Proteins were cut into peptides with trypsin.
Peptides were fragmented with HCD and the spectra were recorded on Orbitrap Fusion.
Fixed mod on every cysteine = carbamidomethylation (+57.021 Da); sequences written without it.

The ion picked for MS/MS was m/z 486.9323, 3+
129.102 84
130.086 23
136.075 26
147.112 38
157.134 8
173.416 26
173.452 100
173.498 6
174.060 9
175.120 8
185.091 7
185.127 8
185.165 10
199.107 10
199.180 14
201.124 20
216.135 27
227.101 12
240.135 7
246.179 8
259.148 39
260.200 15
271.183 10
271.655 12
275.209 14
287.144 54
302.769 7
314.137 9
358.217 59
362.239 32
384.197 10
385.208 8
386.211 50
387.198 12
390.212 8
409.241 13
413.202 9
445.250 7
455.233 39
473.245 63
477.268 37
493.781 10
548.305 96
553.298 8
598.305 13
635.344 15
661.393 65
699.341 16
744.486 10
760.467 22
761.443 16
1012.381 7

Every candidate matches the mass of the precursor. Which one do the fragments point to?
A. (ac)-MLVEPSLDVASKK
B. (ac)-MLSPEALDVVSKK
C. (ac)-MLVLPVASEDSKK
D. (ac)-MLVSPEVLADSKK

Answer: D
Looking at matched b and y ions, we get 8 for A, 5 for B, 7 for C and 14 for D.

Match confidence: probable, 90%
Labelled peaks:
- y1-H2O, 129.10
- y1-NH3, 130.09
- y1, 147.11
- internal LA-CO, 157.13
- b1, 174.06
- internal SP, 185.09
- internal LA, 185.13
- internal SK, 216.14
- a2, 259.15
- y2, 275.21
- b2, 287.14
- internal SPE, 314.14
- a3, 358.22
- y3, 362.24
- b3, 386.21
- internal VSPE, 413.20
- y8(2+), 445.25
- b4-H2O, 455.23
- b4, 473.25
- y4, 477.27
- y9(2+), 493.78
- y5, 548.31
- y6, 661.39
- b6, 699.34
- y7, 760.47